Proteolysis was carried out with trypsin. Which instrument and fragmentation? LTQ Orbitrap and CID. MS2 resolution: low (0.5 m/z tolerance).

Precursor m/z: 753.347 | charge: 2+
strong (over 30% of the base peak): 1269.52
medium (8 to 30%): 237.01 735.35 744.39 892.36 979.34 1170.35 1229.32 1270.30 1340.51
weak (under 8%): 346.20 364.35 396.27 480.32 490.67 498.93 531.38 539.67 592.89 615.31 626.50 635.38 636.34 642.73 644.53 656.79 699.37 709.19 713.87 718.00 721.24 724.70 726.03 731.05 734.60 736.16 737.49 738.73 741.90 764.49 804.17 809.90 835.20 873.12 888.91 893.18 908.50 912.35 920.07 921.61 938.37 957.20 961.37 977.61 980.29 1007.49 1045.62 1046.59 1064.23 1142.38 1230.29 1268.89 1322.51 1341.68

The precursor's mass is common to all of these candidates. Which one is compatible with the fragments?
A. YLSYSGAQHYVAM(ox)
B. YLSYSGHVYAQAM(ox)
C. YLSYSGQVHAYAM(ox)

YLSYSGAQHYVAM(ox), labeled A.

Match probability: 0.99
Fragment matches: 237.01 = y2 +AM(ox) | 636.34 = y5 +HYV | 835.20 = y7 +AQ | 892.36 = y8 +G | 979.34 = y9 +S | 1229.32 = y11 +SY | 615.31 = y11 2+ | 1007.49 = b9 | 1170.35 = b10 +Y | 1269.52 = b11 +V | 1340.51 = b12 +A | 961.37 = y9-H2O | 1322.51 = b12-H2O | 744.39 = precursor-H2O 2+ | 893.18 = y8 M+1 | 980.29 = y9 M+1 | 1230.29 = y11 M+1 | 1341.68 = b12 M+1